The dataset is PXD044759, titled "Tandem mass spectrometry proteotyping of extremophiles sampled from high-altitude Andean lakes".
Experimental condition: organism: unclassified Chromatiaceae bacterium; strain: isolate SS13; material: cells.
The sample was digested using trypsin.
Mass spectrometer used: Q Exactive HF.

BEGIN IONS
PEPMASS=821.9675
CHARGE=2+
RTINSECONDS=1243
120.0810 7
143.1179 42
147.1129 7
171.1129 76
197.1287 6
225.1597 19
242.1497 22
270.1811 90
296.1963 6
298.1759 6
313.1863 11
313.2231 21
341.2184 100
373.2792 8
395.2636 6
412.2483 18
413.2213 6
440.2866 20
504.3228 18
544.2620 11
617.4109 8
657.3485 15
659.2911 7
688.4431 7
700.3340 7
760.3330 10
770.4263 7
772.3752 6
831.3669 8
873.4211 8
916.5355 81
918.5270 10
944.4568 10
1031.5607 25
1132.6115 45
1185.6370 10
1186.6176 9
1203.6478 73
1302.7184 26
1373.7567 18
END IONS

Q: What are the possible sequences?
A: AVVAVATDPMALMLLK (confidence 99%)

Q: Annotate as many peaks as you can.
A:
143.12	a2
147.11	y1
171.11	b2
242.15	internal AVA
270.18	b3
313.22	a4
341.22	b4
373.28	y3
413.22	internal PMAL
440.29	b5
504.32	y4
544.26	internal PMALM
617.41	y5
657.35	internal PMALML
688.44	y6
916.54	y8
1031.56	y9
1132.61	y10
1185.64	y11-18
1186.62	y11-17
1203.65	y11
1302.72	y12
1373.76	y13

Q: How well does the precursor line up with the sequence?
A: By calculation the m/z is 821.9672, which means an error of +0.4 ppm.

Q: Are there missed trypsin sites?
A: None.

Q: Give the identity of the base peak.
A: The identity of the m/z 341.2184 peak is b4: the first 4 residues (AVVA), charge 1+.